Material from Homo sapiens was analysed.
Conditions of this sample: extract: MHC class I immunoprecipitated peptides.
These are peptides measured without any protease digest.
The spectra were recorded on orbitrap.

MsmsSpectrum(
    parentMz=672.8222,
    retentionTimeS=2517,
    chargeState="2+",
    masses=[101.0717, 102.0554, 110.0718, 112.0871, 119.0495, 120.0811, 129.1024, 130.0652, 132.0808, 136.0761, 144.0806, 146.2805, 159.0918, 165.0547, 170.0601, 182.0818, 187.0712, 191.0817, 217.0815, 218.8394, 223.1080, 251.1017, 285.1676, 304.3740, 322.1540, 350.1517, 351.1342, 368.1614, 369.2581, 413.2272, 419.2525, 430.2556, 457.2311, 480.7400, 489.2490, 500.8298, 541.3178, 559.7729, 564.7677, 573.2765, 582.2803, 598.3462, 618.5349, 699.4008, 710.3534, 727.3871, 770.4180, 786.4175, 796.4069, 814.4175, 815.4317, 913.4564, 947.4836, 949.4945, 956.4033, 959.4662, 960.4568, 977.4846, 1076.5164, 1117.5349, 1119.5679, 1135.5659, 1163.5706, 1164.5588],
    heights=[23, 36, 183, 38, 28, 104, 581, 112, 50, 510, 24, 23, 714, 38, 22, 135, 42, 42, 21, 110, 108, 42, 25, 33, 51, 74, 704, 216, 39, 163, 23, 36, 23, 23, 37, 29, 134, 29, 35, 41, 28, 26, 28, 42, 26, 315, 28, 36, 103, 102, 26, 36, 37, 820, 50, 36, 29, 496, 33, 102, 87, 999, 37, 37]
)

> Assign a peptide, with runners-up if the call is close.
RQQKGESYWY
Probability correct: 99%
Runners-up: none

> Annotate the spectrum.
imm(Q)	101.07
imm(E)	102.06
imm(R-NH3)	112.09
imm(Y)	136.08
imm(W)	159.09
y1	182.08
b2	285.17
y2-H2O	350.15
y2	368.16
b3	413.23
b8(2+)	489.25
b4	541.32
b9-H2O(2+)	573.28
b9(2+)	582.28
b5	598.35
b6-NH3	710.35
b6	727.39
b7-H2O	796.41
b7	814.42
a8	949.49
b8-H2O	959.47
b8-NH3	960.46
b8	977.48
a9	1135.57
b9	1163.57

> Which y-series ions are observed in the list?
y1 and y2.